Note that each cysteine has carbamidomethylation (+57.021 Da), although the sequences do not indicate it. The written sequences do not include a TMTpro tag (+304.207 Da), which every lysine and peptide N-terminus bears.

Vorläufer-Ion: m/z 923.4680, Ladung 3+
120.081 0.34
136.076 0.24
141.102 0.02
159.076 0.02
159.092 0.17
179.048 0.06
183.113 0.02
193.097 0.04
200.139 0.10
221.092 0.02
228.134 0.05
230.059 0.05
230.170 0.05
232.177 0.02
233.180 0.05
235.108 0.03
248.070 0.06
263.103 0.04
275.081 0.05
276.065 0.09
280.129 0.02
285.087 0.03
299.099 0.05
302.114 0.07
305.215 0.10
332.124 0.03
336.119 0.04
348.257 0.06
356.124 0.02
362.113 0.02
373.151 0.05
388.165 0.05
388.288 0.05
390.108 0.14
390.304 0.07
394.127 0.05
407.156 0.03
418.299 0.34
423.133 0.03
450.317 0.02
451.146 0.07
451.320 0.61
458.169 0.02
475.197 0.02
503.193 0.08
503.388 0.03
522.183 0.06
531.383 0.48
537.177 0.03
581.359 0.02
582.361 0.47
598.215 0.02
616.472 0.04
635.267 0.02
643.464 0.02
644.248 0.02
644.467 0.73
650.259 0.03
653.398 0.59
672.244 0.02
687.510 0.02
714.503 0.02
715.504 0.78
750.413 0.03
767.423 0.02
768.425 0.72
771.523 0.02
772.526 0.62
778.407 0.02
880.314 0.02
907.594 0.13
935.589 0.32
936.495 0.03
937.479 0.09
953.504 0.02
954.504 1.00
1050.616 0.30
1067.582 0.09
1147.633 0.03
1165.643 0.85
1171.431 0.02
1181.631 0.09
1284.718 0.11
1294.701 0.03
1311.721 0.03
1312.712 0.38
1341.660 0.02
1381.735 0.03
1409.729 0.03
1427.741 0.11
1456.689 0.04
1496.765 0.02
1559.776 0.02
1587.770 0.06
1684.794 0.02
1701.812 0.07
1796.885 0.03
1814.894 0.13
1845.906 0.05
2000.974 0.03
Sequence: LLLAGYDDFN[Deamidated]CNIWDAMK, probability 99%
Error: -0.9 ppm
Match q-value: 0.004
Taxon: Rattus norvegicus
Annotation: {"y1 +K": 451.32, "y2 +M": 582.36, "y3 +A": 653.40, "y4 +D": 768.43, "y5 +W": 954.50, "y6 +I": 1067.58, "y7 +N": 1181.63, "y8 +C": 1341.66, "y9 +N[Deamidated]": 1456.69, "b1 +L": 418.30, "b2 +L": 531.38, "b3 +L": 644.47, "b4 +A": 715.50, "b5 +G": 772.53, "b6 +Y": 935.59, "b7 +D": 1050.62, "b8 +D": 1165.64, "b9 +F": 1312.71, "b10 +N[Deamidated]": 1427.74, "b11 +C": 1587.77, "b12 +N": 1701.81, "b13 +I": 1814.89, "b14 +W": 2000.97, "y4-H2O": 750.41, "y5-H2O": 936.50, "y5-NH3": 937.48, "b8-H2O": 1147.63, "b9-H2O": 1294.70, "b10-H2O": 1409.73, "b12-NH3": 1684.79, "b13-H2O": 1796.89, "a1": 390.30, "a2": 503.39, "a3": 616.47, "a4": 687.51, "a6": 907.59, "a9": 1284.72, "a11": 1559.78, "int GY-CO": 193.10, "int NI-CO": 200.14, "int GY": 221.09, "int NI": 228.13, "int DF-CO": 235.11, "int N[Deamidated]C-CO": 248.07, "int DF": 263.10, "int CN": 275.08, "int N[Deamidated]C": 276.07, "int WD": 302.11, "int GYD": 336.12, "int WDA": 373.15, "int CNI": 388.17, "int N[Deamidated]CN": 390.11, "int YDD": 394.13, "int AGYD": 407.16, "int FN[Deamidated]C": 423.13, "int GYDD": 451.15, "int N[Deamidated]CNI": 503.19, "int FN[Deamidated]CN": 537.18, "imm(F)": 120.08, "imm(Y)": 136.08, "imm(W)": 159.09, "tag ion": 305.22}

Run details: The sample was obtained from Rattus norvegicus. Sample details: material: hippocampus; time: aged (70 weeks old at start); tmt mix: ethanol gavage and water gavage rats; fraction: 9. Digestion enzyme: trypsin. Note that the instrument was Q Exactive HF.